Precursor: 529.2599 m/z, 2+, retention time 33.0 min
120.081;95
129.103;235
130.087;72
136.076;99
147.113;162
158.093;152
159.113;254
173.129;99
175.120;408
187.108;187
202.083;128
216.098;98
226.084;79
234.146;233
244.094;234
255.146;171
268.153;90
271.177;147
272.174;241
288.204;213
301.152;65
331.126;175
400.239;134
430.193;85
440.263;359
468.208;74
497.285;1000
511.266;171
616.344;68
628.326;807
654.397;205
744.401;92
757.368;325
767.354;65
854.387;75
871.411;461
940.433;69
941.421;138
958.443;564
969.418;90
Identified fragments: y1 175.120, y2 272.174, y4 440.263, y5 497.285, y6 628.326, y7 757.368, y8 871.411, y9 958.443, b2 187.108, b3 301.152, b4 430.193, y1-NH3 158.093, y2-NH3 255.146, y8-NH3 854.387, y9-H2O 940.433, y9-NH3 941.421, a2 159.113, internal-SN 202.083, internal-NE-CO 216.098, internal-NE-H2O 226.084, internal-NE 244.094, internal-SNE 331.126
Putative IDs:
1. VSNEMGPAPR (very high)
Elemental formula: C43H72N14O15S | Explained intensity: 72% | Bonds covered: 8 of 9 | Protein: Lambda-crystallin-like protein (101740023, A0A8R1WNR1) | Protein positions: 263-272 | Species: Bombyx mori | Order not shown by the fragments: P7-A8

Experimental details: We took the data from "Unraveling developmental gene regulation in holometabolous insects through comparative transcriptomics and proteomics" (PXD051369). Species: Bombyx mori. The sample: material: whole animal; time: pupa, day 3 post-pupation; stage: pupa. The proteins were cleaved with trypsin. Measured on Orbitrap Exploris 480 (HCD).